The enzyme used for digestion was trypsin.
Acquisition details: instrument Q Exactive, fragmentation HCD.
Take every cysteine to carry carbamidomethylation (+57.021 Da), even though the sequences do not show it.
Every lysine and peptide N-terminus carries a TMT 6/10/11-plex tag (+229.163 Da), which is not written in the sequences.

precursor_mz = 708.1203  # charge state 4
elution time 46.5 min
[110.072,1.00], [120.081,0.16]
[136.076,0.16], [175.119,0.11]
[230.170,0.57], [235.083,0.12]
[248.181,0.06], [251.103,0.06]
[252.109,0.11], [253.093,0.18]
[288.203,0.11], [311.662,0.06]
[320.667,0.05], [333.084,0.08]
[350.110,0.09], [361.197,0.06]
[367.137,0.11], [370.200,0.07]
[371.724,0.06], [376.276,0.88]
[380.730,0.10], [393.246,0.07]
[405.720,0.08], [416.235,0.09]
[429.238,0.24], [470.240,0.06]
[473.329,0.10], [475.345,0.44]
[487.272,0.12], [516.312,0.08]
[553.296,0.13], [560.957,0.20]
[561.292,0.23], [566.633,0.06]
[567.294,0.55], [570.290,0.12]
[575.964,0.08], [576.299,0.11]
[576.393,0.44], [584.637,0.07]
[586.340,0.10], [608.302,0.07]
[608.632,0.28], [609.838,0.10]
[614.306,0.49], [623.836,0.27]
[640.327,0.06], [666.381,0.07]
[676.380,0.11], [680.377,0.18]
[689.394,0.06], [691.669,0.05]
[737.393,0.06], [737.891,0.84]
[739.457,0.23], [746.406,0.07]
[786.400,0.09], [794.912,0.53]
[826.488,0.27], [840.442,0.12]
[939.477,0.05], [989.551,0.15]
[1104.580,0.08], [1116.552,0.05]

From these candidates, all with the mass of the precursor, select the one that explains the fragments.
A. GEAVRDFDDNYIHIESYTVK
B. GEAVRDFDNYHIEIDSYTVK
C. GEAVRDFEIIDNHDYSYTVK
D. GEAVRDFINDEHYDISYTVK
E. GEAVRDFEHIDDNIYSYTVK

C, sequence GEAVRDFEIIDNHDYSYTVK. b and y ions matched to peaks: 10 for A, 10 for B, 19 for C, 10 for D and 13 for E.

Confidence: confident
Fragment matches: 376.28 y(1); 475.35 y(2); 576.39 y(3); 739.46 y(4); 826.49 y(5); 989.55 y(6); 1104.58 y(7); 416.24 b(2); 487.27 b(3); 586.34 b(4); 371.72 b(5) 2+; 429.24 b(6) 2+; 567.29 b(8) 2+; 623.84 b(9) 2+; 680.38 b(10) 2+; 737.89 b(11) 2+; 794.91 b(12) 2+; 575.96 b(13) 3+; 614.31 b(14) 3+; 840.44 b(6)-NH3; 1116.55 b(8)-NH3; 786.40 b(12)-NH3 2+; 251.10 int YS; 252.11 int NH; 253.09 int HD; 367.14 int DNH; 110.07 H immonium; 120.08 F immonium; 136.08 Y immonium; 230.17 tag ion; 576.30 b(13) 3+ isotope